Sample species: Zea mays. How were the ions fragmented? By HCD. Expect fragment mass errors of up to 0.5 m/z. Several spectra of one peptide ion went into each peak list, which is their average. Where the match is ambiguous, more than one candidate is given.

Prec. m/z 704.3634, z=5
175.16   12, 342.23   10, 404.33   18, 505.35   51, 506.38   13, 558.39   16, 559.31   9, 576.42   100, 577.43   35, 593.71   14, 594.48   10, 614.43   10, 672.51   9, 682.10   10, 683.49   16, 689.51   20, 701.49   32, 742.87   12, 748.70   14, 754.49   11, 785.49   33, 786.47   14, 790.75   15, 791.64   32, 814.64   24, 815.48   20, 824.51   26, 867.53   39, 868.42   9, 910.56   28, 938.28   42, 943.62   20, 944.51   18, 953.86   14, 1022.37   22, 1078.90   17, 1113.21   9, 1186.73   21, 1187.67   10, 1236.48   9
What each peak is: y(1) +R (175.16), y(3) +TQ (404.33), y(4) +T (505.35), y(5) +A (576.42), y(6) +I (689.51), b(6) (614.43), b(7) +S (701.49), b(8) +L (814.64), b(9) +E (943.62), b(11) +NE (1186.73), b(17)²⁺ (953.86), b(18)²⁺ +H (1022.37), b(19)²⁺ +I (1078.90), b(20)³⁺ +S (748.70), b(22)³⁺ +QV (824.51), b(23)³⁺ +E (867.53), b(24)³⁺ +E (910.56), y(5)-H2O (558.39), y(6)-NH3 (672.51), b(7)-H2O (683.49), b(20)-H2O²⁺ (1113.21), b(16)³⁺ or b(11)²⁺ (593.71), y(12)²⁺ or b(18)³⁺ (682.10), y(4) 13C (506.38), y(5) 13C (577.43), b(11) 13C (1187.67)
Best hit: RLESAGSLENELEVLHQHISQVEETIATTQR
Conf.: 99%
Modified residues: none
Bonds covered: 17 of 30
Residues the ladder does not order: R1-G6, N10-E11, L12-Q17, Q21-V22, T29-Q30